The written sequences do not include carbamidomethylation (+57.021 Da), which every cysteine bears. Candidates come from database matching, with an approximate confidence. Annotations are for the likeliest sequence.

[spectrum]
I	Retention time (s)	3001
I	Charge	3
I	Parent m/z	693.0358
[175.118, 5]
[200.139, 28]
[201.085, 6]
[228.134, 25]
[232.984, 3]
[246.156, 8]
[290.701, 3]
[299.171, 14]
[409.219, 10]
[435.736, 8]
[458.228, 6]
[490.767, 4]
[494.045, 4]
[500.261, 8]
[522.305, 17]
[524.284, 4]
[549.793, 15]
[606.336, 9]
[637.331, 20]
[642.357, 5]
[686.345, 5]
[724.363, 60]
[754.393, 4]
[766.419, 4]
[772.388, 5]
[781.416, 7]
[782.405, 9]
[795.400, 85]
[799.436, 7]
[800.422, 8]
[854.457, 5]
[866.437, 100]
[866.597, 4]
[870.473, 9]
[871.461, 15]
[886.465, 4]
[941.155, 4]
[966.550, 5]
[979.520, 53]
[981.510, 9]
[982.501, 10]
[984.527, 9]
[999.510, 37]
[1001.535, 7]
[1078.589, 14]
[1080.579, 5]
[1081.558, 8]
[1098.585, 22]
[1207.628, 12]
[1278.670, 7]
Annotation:
- y1, 175.118
- y2, 246.156
- y3, 409.219
- y4, 522.305
- y5, 637.331
- y6, 724.363
- y7, 795.400
- y8, 866.437
- y9, 979.520
- y10, 1078.589
- y11, 1207.628
- y12, 1278.670
- b2, 228.134
- b3, 299.171
- b8, 686.345
- b9, 799.436
- b10, 870.473
- b11, 999.510
- b12, 1098.585
- b6-H2O, 524.284
- b9-H2O, 781.416
- b9-NH3, 782.405
- b12-NH3, 1081.558
- a2, 200.139
- int(AE), 201.085
Best hit: NLAGSVSGLAEVLAASDLYAR, firm, 99%
Chemical formula: C90H149N25O31; Calculated mass: 2076.0851 Da; Precursor mass error: +0.2 ppm; Bond coverage: 15 of 20; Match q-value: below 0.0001; Protein match: Arsenical pump-driving ATPase (arsA3, A0A0D8FSW4); Observed mass: 2076.086 Da

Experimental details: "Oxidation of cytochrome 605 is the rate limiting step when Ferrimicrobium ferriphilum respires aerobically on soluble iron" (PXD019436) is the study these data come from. The sample comes from Ferrimicrobium acidiphilum DSM 19497. The sample: strain: DSM 19497; material: cells. Digested with trypsin. How were the spectra acquired? On Orbitrap Fusion, using HCD.